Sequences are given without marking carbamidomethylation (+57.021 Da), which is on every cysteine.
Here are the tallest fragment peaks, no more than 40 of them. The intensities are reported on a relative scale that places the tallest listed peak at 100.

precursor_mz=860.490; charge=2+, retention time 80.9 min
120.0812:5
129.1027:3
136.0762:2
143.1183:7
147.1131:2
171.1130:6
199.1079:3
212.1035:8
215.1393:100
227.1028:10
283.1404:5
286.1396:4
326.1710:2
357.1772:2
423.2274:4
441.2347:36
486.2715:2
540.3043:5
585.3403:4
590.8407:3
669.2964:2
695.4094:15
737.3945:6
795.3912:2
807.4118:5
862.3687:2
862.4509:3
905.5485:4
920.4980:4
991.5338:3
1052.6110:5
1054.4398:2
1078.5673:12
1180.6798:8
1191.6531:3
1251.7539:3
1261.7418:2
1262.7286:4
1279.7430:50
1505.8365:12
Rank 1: KPTPASIPLFQVPEPV, probability 0.90
Modifications: none | Explained intensity: 77% | Species: Homo sapiens | Termini: one end was not made by the enzyme | Order taken from the database: K1-I7, P8-L9, P13-E14, P15-V16
Peak identities: y2 = 215.14, b12 = 1279.74, y4 = 441.23, b7 = 695.41, b14 = 1505.84, int. PE = 227.10, b11 = 1180.68, int. PT-CO = 171.11, b10 = 1052.61, y5 = 540.30, immonium F = 120.08, int. PLFQV = 585.34, y4-H2O = 423.23, b9 = 905.55, a12 = 1251.75, int. PT = 199.11, b11^2 = 590.84, y3-H2O = 326.17, b12-H2O = 1261.74, int. TPAS = 357.18, int. PLFQ = 486.27

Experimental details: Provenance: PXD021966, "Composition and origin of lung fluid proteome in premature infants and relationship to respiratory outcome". Organism(s): Homo sapiens. Experimental condition: material: tracheal aspirate; clinical group: intubated premature infant with lung injury. Protease for the digest: trypsin. Recorded with HCD fragmentation (instrument: Q Exactive).